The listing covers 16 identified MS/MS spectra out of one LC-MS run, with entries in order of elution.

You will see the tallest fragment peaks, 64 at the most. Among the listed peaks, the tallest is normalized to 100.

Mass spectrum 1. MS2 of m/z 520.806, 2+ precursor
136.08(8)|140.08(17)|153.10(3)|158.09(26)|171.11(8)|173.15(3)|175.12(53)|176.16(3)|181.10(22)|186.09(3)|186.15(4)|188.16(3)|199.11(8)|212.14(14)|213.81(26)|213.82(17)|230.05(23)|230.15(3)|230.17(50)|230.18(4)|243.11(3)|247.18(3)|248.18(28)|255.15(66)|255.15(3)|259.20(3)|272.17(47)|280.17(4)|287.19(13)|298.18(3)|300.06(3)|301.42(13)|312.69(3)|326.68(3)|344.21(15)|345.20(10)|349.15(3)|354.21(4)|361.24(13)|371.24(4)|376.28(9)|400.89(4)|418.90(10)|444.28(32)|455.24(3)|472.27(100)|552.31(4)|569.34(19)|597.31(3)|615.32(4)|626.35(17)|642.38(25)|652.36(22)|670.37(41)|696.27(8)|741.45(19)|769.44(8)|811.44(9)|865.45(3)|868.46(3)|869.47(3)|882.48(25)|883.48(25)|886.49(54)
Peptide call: (+229.16)-GGQPTVPR
Posterior probability: 0.99
Alternatives: none
Identified fragments: 158.09 [y1-NH3], 171.11 [internal-PT-CO], 175.12 [y1], 181.10 [internal-PT-H2O], 186.09 [internal-GQ], 199.11 [internal-PT], 230.17 [cleaved tag], 255.15 [y2-NH3], 259.20 [a1], 272.17 [y2], 280.17 [internal-PTV-H2O], 287.19 [b1], 298.18 [internal-PTV], 344.21 [b2], 354.21 [y3-NH3], 371.24 [y3], 444.28 [a3], 455.24 [b3-NH3], 472.27 [b3], 552.31 [y5-NH3], 569.34 [y5], 642.38 [a5], 652.36 [b5-H2O], 670.37 [b5], 741.45 [a6], 769.44 [b6]

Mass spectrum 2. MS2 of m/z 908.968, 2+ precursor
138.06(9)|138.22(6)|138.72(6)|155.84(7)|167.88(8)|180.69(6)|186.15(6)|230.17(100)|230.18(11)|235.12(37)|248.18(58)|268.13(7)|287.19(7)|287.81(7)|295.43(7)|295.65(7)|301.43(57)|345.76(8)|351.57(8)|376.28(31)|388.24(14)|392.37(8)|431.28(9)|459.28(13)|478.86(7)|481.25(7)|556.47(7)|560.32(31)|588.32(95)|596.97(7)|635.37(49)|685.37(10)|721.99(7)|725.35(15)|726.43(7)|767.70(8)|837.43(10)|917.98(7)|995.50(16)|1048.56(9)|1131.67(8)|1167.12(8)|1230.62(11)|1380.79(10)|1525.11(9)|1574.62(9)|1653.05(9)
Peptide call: (+229.16)-GTAEPHSASDAGMK(+229.16)
Posterior probability: 0.99
Alternatives: none
Identified fragments: 230.17 [cleaved tag], 287.19 [b1], 376.28 [y1], 388.24 [b2], 431.28 [a3], 459.28 [b3], 560.32 [a4], 588.32 [b4], 635.37 [y4], 685.37 [b5], 837.43 [y6], 995.50 [y8]

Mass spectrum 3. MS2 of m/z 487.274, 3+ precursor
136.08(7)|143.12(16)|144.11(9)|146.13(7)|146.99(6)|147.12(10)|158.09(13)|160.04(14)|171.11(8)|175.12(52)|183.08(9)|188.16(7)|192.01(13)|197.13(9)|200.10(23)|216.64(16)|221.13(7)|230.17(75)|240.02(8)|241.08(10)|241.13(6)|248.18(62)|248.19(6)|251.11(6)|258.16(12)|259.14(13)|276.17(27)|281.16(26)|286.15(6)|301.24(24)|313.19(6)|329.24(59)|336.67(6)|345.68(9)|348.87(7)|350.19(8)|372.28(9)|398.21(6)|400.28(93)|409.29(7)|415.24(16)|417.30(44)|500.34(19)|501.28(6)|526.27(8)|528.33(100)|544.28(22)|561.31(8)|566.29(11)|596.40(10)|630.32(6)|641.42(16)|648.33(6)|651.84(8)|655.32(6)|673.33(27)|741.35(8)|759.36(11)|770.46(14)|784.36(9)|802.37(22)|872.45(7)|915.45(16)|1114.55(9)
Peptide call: (+229.16)-VAQLEEERTR
Posterior probability: 0.99
Alternatives: none
Identified fragments: 158.09 [y1-NH3], 175.12 [y1], 200.10 [internal-AQ], 216.64 [y3 2+], 230.17 [cleaved tag], 258.16 [y2-H2O], 259.14 [y2-NH3], 276.17 [y2], 281.16 [y4 2+], 286.15 [internal-ER], 301.24 [a1], 313.19 [internal-AQL], 329.24 [b1], 336.67 [y5-H2O 2+], 345.68 [y5 2+], 372.28 [a2], 400.28 [b2], 415.24 [y3-NH3], 500.34 [a3], 528.33 [b3], 544.28 [y4-NH3], 561.31 [y4], 566.29 [y9 2+], 641.42 [b4], 673.33 [y5-NH3], 770.46 [b5], 802.37 [y6-NH3], 915.45 [y7-NH3], 1114.55 [y9-NH3]

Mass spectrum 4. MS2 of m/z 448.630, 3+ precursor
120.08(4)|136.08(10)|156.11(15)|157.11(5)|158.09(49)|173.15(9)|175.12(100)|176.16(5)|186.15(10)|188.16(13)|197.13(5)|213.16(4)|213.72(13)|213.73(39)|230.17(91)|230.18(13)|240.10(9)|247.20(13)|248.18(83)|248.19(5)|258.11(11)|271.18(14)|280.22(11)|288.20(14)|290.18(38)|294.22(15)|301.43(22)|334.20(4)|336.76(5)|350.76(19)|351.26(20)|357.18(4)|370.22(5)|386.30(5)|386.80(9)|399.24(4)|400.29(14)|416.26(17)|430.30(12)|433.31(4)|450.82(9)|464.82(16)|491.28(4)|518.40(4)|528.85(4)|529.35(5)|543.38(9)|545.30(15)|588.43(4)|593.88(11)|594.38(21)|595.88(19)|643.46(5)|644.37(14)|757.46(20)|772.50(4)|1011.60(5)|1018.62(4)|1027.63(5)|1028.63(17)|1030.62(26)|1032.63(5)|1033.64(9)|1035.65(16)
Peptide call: (+229.16)-K(+229.16)LVEQLR
Posterior probability: 0.99
Alternatives: none
Identified fragments: 157.11 [y1-H2O], 158.09 [y1-NH3], 175.12 [y1], 230.17 [cleaved tag], 271.18 [y2-NH3], 288.20 [y2], 294.22 [b1 2+], 350.76 [b2 2+], 357.18 [internal-VEQ], 399.24 [y3-NH3], 400.29 [b3 2+], 416.26 [y3], 464.82 [b4 2+], 528.85 [b5 2+], 529.35 [b5 2+ 13C], 545.30 [y4], 644.37 [y5], 757.46 [y6]

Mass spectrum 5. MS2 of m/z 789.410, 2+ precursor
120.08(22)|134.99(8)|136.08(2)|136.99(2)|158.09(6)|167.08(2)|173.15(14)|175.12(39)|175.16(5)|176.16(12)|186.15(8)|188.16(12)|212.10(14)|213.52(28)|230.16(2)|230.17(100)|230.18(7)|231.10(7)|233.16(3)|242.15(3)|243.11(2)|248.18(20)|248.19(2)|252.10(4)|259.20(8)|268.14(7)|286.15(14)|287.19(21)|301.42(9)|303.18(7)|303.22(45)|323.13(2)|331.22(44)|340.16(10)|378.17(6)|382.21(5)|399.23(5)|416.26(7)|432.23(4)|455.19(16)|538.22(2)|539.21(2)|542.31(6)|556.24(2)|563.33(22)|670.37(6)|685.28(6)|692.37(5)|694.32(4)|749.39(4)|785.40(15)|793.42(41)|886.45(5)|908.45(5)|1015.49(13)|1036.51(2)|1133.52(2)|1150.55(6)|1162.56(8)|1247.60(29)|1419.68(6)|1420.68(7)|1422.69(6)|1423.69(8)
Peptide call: (+229.16)-TPNQDTEFLQR
Posterior probability: 0.99
Alternatives: none
Identified fragments: 120.08 [imm F], 158.09 [y1-NH3], 175.12 [y1], 212.10 [internal-PN], 230.17 [cleaved tag], 231.10 [internal-TE], 242.15 [internal-LQ], 243.11 [internal-NQ], 286.15 [y2-NH3], 303.18 [y2], 303.22 [a1], 331.22 [b1], 340.16 [internal-PNQ], 378.17 [internal-TEF], 399.23 [y3-NH3], 416.26 [y3], 455.19 [internal-PNQD], 542.31 [b3], 556.24 [internal-PNQDT], 563.33 [y4], 670.37 [b4], 685.28 [internal-PNQDTE], 692.37 [y5], 785.40 [b5], 793.42 [y6], 886.45 [b6], 908.45 [y7], 1015.49 [b7], 1036.51 [y8], 1133.52 [y9-NH3], 1150.55 [y9], 1162.56 [b8], 1247.60 [y10]

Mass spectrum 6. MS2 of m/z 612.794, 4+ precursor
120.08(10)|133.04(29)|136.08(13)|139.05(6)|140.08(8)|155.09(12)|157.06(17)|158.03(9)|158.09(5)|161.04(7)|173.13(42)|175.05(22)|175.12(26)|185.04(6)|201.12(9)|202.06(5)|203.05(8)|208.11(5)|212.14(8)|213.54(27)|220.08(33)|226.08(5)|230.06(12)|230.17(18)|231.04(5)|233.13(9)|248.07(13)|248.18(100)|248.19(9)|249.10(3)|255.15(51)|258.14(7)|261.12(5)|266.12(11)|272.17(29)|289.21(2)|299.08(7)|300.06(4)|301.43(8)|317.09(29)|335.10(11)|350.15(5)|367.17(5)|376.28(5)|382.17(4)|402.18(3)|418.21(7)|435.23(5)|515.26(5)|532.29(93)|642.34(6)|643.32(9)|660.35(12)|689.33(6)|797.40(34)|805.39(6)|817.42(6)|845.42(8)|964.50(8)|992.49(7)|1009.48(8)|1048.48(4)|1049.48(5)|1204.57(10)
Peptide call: (+229.16)-C(+57.02)SSIGVQDSEFPDHQPYPR
Posterior probability: 0.90
Alternatives: none
Identified fragments: 120.08 [imm F], 133.04 [imm C(cam)], 136.08 [imm Y], 158.09 [y1-NH3], 175.12 [y1], 230.17 [cleaved tag], 255.15 [y2-NH3], 258.14 [internal-SIG], 272.17 [y2], 350.15 [internal-PDH], 418.21 [y3-NH3], 435.23 [y3], 515.26 [y4-NH3], 532.29 [y4], 643.32 [y5-NH3], 660.35 [y5], 797.40 [y6], 1009.48 [y8]

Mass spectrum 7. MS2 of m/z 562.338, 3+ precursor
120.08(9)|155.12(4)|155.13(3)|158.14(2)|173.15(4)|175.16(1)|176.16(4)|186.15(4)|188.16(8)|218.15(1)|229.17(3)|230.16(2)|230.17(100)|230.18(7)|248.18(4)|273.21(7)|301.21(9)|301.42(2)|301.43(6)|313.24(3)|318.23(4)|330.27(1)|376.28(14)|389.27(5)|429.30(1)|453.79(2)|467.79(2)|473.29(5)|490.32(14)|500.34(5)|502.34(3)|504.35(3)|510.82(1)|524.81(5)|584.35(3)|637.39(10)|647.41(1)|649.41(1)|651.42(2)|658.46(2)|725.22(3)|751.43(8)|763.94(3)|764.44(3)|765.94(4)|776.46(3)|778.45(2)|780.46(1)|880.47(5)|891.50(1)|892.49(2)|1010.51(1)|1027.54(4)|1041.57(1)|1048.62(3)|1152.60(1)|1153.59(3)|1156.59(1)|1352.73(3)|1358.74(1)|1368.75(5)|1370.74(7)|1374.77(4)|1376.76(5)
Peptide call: (+229.16)-AK(+229.16)FENFNK(+229.16)
Posterior probability: 0.99
Alternatives: none
Identified fragments: 120.08 [imm F], 230.17 [cleaved tag], 273.21 [a1], 301.21 [b1], 376.28 [y1], 467.79 [b4 2+], 473.29 [y2-NH3], 490.32 [y2], 524.81 [b5 2+], 637.39 [y3], 658.46 [b2], 751.43 [y4], 880.47 [y5], 1010.51 [y6-NH3], 1027.54 [y6], 1048.62 [b5]

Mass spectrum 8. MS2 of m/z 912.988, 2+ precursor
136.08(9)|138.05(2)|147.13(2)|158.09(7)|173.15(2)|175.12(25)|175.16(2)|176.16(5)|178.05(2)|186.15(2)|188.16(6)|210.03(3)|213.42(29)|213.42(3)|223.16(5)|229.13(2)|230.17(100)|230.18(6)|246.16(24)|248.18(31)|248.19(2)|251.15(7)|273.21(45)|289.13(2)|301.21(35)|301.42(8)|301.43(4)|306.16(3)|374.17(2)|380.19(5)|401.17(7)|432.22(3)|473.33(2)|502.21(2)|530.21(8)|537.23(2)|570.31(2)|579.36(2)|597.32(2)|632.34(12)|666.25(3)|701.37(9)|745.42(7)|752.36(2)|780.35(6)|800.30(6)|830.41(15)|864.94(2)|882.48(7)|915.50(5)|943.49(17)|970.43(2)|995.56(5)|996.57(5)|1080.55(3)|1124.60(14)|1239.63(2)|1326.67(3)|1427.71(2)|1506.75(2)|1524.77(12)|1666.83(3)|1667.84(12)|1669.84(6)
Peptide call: (+229.16)-APTSDEIHITVGEAR
Posterior probability: 0.99
Alternatives: none
Identified fragments: 158.09 [y1-NH3], 175.12 [y1], 223.16 [internal-IH-CO], 229.13 [y2-NH3], 230.17 [cleaved tag], 246.16 [y2], 251.15 [internal-IH], 273.21 [a1], 301.21 [b1], 380.19 [internal-EIH], 401.17 [internal-PTSD], 432.22 [y4], 530.21 [internal-PTSDE], 597.32 [b9 2+], 632.34 [y6], 701.37 [b5], 745.42 [y7], 830.41 [b6], 882.48 [y8], 915.50 [a7], 943.49 [b7], 995.56 [y9], 996.57 [y9 13C], 1080.55 [b8], 1124.60 [y10], 1239.63 [y11], 1326.67 [y12], 1427.71 [y13], 1506.75 [y14-H2O], 1524.77 [y14]

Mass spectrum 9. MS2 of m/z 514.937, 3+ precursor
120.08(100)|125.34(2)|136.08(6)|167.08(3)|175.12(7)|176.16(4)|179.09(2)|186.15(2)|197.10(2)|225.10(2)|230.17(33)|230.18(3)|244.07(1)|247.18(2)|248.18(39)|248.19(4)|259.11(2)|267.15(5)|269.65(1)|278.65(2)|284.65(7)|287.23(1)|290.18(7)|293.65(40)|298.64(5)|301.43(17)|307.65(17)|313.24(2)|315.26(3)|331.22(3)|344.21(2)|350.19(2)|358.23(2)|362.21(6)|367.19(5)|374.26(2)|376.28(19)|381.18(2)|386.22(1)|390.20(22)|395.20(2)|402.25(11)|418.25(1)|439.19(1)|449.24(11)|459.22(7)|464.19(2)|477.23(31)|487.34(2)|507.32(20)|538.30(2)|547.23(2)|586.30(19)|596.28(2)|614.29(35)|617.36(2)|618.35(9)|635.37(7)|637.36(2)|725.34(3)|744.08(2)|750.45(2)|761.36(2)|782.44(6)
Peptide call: (+229.16)-C(+57.02)SHFFQMK(+229.16)
Posterior probability: 0.99
Alternatives: none
Identified fragments: 120.08 [imm F], 197.10 [internal-SH-CO], 225.10 [internal-SH], 230.17 [cleaved tag], 298.64 [b3-H2O 2+], 307.65 [b3 2+], 362.21 [a1], 376.28 [y1], 381.18 [b4 2+], 390.20 [b1], 449.24 [a2], 459.22 [b2-H2O], 477.23 [b2], 507.32 [y2], 586.30 [a3], 596.28 [b3-H2O], 614.29 [b3], 617.36 [y3-H2O], 618.35 [y3-NH3], 635.37 [y3], 761.36 [b4], 782.44 [y4]

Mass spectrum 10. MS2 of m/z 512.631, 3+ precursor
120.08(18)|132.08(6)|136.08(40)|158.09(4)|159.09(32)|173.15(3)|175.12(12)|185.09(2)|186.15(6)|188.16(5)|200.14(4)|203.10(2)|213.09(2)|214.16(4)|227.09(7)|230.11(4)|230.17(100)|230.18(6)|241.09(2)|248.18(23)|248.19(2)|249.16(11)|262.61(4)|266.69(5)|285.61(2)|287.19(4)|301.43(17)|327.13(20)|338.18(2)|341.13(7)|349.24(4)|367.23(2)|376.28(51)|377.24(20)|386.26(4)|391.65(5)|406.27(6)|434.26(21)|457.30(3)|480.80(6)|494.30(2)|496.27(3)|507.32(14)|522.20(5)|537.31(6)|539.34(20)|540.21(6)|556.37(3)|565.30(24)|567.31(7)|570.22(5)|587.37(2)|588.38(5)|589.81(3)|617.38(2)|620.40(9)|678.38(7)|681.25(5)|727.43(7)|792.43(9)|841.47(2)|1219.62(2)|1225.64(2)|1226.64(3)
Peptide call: (+229.16)-GFMLNPDRK(+229.16)
Posterior probability: 0.99
Alternatives: none
Identified fragments: 120.08 [imm F], 230.17 [cleaved tag], 266.69 [y2 2+], 287.19 [b1], 327.13 [internal-NPD], 376.28 [y1], 406.27 [a2], 434.26 [b2], 537.31 [a3], 565.30 [b3], 678.38 [b4], 727.43 [y4-NH3], 792.43 [b5], 841.47 [y5-NH3]

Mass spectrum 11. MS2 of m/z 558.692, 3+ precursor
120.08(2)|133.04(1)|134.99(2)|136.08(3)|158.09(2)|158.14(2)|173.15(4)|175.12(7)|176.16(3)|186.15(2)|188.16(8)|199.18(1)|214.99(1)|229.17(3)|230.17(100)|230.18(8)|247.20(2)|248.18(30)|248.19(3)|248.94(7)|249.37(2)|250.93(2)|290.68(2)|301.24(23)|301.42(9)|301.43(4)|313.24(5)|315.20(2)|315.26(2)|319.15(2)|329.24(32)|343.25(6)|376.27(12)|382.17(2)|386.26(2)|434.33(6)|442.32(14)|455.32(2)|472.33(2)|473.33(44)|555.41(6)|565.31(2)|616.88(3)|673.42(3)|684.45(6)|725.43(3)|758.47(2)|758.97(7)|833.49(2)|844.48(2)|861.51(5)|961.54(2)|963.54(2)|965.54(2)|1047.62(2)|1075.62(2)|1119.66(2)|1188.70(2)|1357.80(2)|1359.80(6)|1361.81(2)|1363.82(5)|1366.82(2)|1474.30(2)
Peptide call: (+229.16)-VIIEC(+57.02)K(+229.16)PK(+229.16)
Posterior probability: 0.99
Alternatives: none
Identified fragments: 133.04 [imm C(cam)], 230.17 [cleaved tag], 301.24 [a1], 329.24 [b1], 376.27 [y1], 442.32 [b2], 455.32 [y2-H2O], 473.33 [y2], 555.41 [b3], 616.88 [y6 2+], 673.42 [y7 2+], 684.45 [b4], 844.48 [b5], 1119.66 [y5]

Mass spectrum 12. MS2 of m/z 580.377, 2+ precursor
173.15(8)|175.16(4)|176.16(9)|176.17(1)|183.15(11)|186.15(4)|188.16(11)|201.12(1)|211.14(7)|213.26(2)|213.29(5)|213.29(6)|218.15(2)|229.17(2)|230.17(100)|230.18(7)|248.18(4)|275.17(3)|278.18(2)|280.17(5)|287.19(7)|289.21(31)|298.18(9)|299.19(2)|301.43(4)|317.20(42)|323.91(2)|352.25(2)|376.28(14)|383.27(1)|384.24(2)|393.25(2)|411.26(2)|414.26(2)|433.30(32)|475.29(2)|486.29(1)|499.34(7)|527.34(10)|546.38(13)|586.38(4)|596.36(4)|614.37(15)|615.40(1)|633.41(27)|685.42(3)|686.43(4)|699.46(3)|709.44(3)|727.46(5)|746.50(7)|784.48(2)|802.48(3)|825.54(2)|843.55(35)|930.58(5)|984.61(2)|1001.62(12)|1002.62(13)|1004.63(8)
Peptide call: (+229.16)-SPLSLGK(+229.16)
Posterior probability: 0.99
Alternatives: none
Identified fragments: 183.15 [internal-PL-CO], 201.12 [internal-LS], 211.14 [internal-PL], 230.17 [cleaved tag], 280.17 [internal-PLS-H2O], 289.21 [a1], 298.18 [internal-PLS], 317.20 [b1], 376.28 [y1], 411.26 [internal-PLSL], 414.26 [b2], 433.30 [y2], 499.34 [a3], 527.34 [b3], 546.38 [y3], 586.38 [a4], 596.36 [b4-H2O], 614.37 [b4], 615.40 [y4-H2O], 633.41 [y4], 699.46 [a5], 709.44 [b5-H2O], 727.46 [b5], 746.50 [y5], 784.48 [b6], 825.54 [y6-H2O], 843.55 [y6]

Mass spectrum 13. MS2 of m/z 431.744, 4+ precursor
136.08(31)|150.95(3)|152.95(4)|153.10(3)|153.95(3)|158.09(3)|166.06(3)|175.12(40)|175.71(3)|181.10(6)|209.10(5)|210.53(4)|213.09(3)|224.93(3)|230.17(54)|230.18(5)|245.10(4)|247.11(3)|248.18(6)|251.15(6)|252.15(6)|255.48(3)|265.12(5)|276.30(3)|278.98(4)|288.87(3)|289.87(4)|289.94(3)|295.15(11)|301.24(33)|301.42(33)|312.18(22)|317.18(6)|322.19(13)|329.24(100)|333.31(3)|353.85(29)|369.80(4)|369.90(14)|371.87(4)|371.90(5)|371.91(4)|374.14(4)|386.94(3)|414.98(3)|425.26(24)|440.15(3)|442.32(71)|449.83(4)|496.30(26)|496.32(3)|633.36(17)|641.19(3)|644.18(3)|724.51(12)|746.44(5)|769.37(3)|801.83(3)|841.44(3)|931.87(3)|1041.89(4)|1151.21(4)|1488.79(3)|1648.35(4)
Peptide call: (+229.16)-VIPM(+15.99)EYLHAIHR
Posterior probability: 0.99
Alternatives: none
Identified fragments: 136.08 [imm Y], 158.09 [y1-NH3], 175.12 [y1], 209.10 [internal-HA], 230.17 [cleaved tag], 245.10 [internal-PM(+15.99)], 251.15 [internal-LH], 295.15 [y2-NH3], 301.24 [a1], 312.18 [y2], 317.18 [y5 2+], 322.19 [internal-LHA], 329.24 [b1], 374.14 [internal-PM(+15.99)E], 425.26 [y3], 440.15 [internal-M(+15.99)EY], 442.32 [b2], 496.30 [y4], 633.36 [y5], 746.44 [y6]

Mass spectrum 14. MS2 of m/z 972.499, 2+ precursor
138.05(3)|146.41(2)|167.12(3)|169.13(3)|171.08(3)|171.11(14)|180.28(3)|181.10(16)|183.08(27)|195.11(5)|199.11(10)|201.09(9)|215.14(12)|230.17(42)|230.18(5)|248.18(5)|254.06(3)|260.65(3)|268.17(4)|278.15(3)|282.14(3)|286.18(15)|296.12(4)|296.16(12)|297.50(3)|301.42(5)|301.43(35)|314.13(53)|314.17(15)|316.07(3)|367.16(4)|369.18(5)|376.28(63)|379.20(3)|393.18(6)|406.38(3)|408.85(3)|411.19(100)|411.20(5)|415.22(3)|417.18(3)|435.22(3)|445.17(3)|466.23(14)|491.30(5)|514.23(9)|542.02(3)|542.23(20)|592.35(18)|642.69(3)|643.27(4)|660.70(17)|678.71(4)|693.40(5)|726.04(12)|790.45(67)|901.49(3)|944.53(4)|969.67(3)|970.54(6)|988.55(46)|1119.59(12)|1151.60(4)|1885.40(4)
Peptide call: (+42.01)-SALTPPTDMPTPTTDK(+229.16)
Posterior probability: 0.99
Alternatives: none
Identified fragments: 183.08 [b2-H2O], 201.09 [b2], 230.17 [cleaved tag], 286.18 [a3], 296.12 [internal-PTD-H2O], 296.16 [b3-H2O], 314.13 [internal-PTD], 314.17 [b3], 376.28 [y1], 411.19 [internal-PPTD], 415.22 [b4], 445.17 [internal-PTDM], 491.30 [y2], 542.23 [internal-PPTDM], 592.35 [y3], 643.27 [internal-PTDMPT], 693.40 [y4], 790.45 [y5], 970.54 [y7-H2O], 988.55 [y7], 1119.59 [y8]

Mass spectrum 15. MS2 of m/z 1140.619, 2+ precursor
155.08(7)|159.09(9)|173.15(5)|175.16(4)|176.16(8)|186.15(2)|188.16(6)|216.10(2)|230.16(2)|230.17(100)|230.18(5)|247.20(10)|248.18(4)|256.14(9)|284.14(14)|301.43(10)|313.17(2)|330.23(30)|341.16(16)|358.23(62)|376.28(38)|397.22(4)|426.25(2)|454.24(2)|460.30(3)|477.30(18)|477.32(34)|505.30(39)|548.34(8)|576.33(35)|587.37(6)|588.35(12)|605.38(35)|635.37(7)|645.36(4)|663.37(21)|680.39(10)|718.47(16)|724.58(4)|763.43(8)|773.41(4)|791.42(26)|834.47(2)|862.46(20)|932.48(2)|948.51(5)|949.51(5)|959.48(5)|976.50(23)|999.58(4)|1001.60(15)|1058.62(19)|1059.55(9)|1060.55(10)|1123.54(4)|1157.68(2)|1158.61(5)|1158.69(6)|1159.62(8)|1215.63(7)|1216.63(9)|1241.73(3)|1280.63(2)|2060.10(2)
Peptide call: (+229.16)-QFASQANM(+15.99)VGPWIQTK(+229.16)
Posterior probability: 0.99
Alternatives: none
Identified fragments: 155.08 [internal-GP], 159.09 [imm W], 216.10 [internal-SQ], 230.17 [cleaved tag], 256.14 [internal-PW-CO], 284.14 [internal-PW], 330.23 [a1], 341.16 [internal-GPW], 358.23 [b1], 376.28 [y1], 397.22 [internal-PWI], 454.24 [internal-GPWI], 460.30 [y2-NH3], 477.30 [a2], 477.32 [y2], 505.30 [b2], 548.34 [a3], 576.33 [b3], 587.37 [y3-H2O], 588.35 [y3-NH3], 605.38 [y3], 635.37 [a4], 645.36 [b4-H2O], 663.37 [b4], 718.47 [y4], 763.43 [a5], 773.41 [b5-H2O], 791.42 [b5], 834.47 [a6], 862.46 [b6], 948.51 [a7], 949.51 [a7 13C], 959.48 [b7-NH3], 976.50 [b7], 1001.60 [y6], 1058.62 [y7], 1123.54 [b8], 1157.68 [y8], 1158.61 [b9-CH4SO], 1215.63 [b10-CH4SO], 1216.63 [b10-CH4SO 13C]

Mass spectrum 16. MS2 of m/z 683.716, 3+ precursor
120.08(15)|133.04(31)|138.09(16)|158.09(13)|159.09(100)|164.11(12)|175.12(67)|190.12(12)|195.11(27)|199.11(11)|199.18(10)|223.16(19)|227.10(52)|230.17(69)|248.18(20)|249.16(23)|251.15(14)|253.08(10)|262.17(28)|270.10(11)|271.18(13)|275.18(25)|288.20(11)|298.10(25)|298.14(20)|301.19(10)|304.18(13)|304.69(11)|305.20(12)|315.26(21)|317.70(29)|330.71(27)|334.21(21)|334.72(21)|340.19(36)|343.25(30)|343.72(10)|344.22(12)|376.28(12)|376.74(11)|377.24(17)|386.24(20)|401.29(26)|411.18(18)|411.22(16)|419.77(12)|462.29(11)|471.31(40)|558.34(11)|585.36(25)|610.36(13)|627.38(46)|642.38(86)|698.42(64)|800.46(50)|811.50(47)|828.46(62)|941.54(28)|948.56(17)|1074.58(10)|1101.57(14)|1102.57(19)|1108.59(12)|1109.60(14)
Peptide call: (+229.16)-IQNGWLC(+57.02)HLAPEIIR
Posterior probability: 0.99
Alternatives: none
Identified fragments: 133.04 [imm C(cam)], 158.09 [y1-NH3], 159.09 [imm W], 175.12 [y1], 199.11 [internal-PE-CO], 223.16 [internal-HL-CO], 227.10 [internal-PE], 230.17 [cleaved tag], 251.15 [internal-HL], 270.10 [internal-C(+57.02)H-CO], 271.18 [y2-NH3], 288.20 [y2], 298.10 [internal-C(+57.02)H], 298.14 [internal-APE], 315.26 [a1], 340.19 [internal-PEI], 343.25 [b1], 401.29 [y3], 411.18 [internal-LC(+57.02)H], 411.22 [internal-LAPE], 471.31 [b2], 585.36 [b3], 610.36 [y5-NH3], 627.38 [y5], 642.38 [b4], 698.42 [y6], 800.46 [a5], 811.50 [y7], 828.46 [b5], 941.54 [b6], 948.56 [y8], 1101.57 [b7], 1102.57 [b7 13C], 1108.59 [y9], 1109.60 [y9 13C]

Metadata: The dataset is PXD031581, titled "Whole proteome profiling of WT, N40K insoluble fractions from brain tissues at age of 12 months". Sampled organism(s): Mus musculus. Conditions of this sample: run type: fraction series; material: hippocampus; time: 12 months of age; extract: RIPA-insoluble fraction (8 M urea, 2% SDS); tmt mix: wild type and N40K transgenic; fraction: 28. The digest was prepared with trypsin. Which instrument and fragmentation? Q Exactive HF and HCD.